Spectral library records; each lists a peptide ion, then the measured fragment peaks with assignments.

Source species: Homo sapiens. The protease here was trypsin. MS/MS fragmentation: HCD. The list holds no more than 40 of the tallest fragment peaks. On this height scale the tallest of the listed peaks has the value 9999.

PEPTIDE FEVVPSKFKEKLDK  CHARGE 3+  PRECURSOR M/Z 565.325
115.087|1467
120.082|9882 "Imm-F"
129.103|5839 "y1-H2O"
136.076|2778
143.082|1571
147.113|1424 "y1"
171.150|2064
175.120|1129
186.092|3654
201.124|2195 "int(EV-CO)"
216.135|1233 "int(SK)"
229.119|1222 "int(EV)"
249.124|9999 "a2"
249.161|3908
258.109|2868
262.141|1433 "y2"
277.119|9589 "b2"
277.155|1980
313.188|1421 "int(PSK)"
376.188|2612 "b3"
460.258|967 "int(PSKF)"
492.225|1251
595.229|1263
595.293|1319
601.354|1567 "y10-H2O++"
610.358|5009 "y10++"
614.355|960 "y5-H2O"
632.366|985 "y5"
659.893|926 "y11++"
666.273|1148
692.338|5942
753.302|1151
824.341|1529
855.403|3147
907.530|2120 "y7"
939.369|2539
958.584|947
1038.438|1853
1073.602|1831
1219.712|2395 "y10"
Reliability: 99%